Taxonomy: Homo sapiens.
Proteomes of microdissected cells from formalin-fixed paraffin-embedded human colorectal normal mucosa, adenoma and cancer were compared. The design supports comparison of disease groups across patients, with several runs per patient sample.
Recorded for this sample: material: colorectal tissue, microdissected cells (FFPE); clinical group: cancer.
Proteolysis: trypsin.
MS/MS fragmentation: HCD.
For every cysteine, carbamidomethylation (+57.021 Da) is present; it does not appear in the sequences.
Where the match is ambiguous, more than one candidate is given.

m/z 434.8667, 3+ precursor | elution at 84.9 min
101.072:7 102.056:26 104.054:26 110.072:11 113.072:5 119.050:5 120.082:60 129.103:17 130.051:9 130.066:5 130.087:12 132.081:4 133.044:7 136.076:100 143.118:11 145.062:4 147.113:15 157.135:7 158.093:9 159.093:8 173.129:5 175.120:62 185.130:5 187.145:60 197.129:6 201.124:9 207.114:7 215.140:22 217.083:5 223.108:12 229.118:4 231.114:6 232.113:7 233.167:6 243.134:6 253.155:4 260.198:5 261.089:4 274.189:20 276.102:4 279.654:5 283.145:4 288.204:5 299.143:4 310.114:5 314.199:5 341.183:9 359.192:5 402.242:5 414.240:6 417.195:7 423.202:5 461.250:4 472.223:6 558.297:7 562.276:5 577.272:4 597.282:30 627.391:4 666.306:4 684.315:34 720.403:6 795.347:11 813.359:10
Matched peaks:
ion	m/z
y1 +R	175.120
y2 +V	274.189
y4 +YC	597.282
y4++	299.143
y5 +S	684.315
y6 +E	813.359
b2 +TL	215.140
b4 +SG	359.192
y1-NH3	158.093
y3-NH3	417.195
y5-H2O	666.306
y6-H2O	795.347
b2-H2O	197.129
b4-H2O	341.183
b5-H2O	472.223
a2	187.145
internal SG	145.062
internal LS-CO	173.129
internal LS	201.124
internal ES	217.083
internal ME	261.089
internal SGM	276.102
imm. E	102.056
imm. M	104.054
imm. C(cam)	133.044
imm. Y	136.076
What it could be:
1) TLSGMESYCVR - very high
Chemical formula: C53H87N15O19S2 | Calculated mass: 1301.5744 Da | Cleavages seen: 7 of 10